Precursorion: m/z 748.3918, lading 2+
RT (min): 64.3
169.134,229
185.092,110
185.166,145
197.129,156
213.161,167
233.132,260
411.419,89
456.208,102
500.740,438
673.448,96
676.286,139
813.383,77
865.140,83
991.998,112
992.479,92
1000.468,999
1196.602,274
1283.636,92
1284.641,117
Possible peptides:
1. VLSPVPVQDSPSDR (confidence 90%)
Molecular formula: C64H106N18O23
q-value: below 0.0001
Species: Mus musculus
Observed mass: 1494.769 Da
Stretches of unproven order: V1-L2, P4-V5, P6-Q8, D9-R14
Identified fragments:
| m/z | ion |
|---|---|
| 169.134 | int PV-CO |
| 185.092 | int SP |
| 185.166 | a2 |
| 197.129 | int PV |
| 213.161 | b2 |
| 500.740 | y9^2 |
| 676.286 | y6 |
| 1000.468 | y9 |
| 1196.602 | y11 |
| 1283.636 | y12 |
| 1284.641 | y12 iso1 |

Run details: Sample origin: Mus musculus. The protease here was trypsin. The instrument in this experiment was Orbitrap Exploris 480; ions were fragmented by HCD.